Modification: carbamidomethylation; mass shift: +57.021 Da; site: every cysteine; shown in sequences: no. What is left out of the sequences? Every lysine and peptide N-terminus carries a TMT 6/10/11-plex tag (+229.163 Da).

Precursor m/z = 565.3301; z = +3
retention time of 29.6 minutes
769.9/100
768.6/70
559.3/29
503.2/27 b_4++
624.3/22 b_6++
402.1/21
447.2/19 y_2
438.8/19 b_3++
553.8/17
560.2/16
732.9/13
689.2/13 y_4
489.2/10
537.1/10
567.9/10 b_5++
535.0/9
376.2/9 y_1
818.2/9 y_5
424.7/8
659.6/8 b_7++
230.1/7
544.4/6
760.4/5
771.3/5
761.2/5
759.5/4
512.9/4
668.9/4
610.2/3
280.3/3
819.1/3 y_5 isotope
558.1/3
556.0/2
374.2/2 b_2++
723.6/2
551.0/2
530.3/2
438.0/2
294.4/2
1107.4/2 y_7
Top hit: KCEEELAK (near certain)
Theoretical neutral mass: 1692.9689 Da | Error: -0.2 ppm | Explained intensity: 28% | Protein: Kinesin-1 heavy chain (Kif5b, Q61768) | Organism: Mus musculus | Stretches of unproven order: none

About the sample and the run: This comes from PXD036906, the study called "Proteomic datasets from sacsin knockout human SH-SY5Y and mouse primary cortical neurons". The material is from Mus musculus. The proteins were cleaved with trypsin. The technique used to fragment the peptides was CID. Expect fragment mass errors of up to 0.5 m/z.